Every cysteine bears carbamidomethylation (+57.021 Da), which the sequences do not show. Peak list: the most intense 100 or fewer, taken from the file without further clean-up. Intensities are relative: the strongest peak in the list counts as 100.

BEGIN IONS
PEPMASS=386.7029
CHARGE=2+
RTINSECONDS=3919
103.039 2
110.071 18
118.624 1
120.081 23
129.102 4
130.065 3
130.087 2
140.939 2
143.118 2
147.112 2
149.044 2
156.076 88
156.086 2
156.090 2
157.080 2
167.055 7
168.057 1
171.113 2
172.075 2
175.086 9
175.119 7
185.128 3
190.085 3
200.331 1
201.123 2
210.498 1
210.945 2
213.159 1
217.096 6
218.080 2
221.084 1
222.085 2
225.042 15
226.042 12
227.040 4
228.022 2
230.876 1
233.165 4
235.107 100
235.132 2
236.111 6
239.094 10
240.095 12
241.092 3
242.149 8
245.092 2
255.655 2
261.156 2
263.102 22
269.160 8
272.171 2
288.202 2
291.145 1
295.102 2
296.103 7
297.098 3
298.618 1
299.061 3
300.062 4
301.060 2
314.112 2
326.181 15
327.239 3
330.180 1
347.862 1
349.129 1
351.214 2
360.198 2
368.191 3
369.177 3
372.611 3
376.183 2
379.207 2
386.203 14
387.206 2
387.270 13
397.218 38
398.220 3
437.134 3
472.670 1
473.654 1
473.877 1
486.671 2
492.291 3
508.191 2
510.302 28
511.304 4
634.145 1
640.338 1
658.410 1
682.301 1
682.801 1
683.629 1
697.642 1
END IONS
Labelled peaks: 110.071 imm H, 120.081 imm F, 143.118 int. GL-CO, 156.076 y1, 157.080 y1 M+1, 171.113 int. GL, 185.128 int. IA, 235.107 a2, 236.111 a2 M+1, 242.149 int. IAG, 245.092 b2-H2O, 255.655 y5 2+, 263.102 b2, 269.160 y2, 326.181 y3, 376.183 b3, 379.207 y4-H2O, 397.218 y4, 398.220 y4 M+1, 510.302 y5, 511.304 y5 M+1
Best match: DFIAGLH, good, 95%
Precursor error: -0.4 ppm
Share of listed intensity explained: 61%
Bonds covered: 5 of 6
Stretches of unproven order: D1-F2

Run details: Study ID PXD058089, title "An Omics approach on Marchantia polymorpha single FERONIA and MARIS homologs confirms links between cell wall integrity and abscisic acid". Derived from Marchantia polymorpha. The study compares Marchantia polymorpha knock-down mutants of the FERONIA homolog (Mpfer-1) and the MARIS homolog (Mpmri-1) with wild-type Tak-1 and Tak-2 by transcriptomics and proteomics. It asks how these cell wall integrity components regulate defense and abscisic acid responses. The sample: run type: fraction series; material: thallus with rhizoids; pooled conditions: Tak-1, Tak-2, Mpfer-1, Mpmri-1; extract: strong cation exchange fractionation; fraction: SCX fraction 5. enzyme=trypsin. MS instrument: Q Exactive Plus | fragmentation: HCD.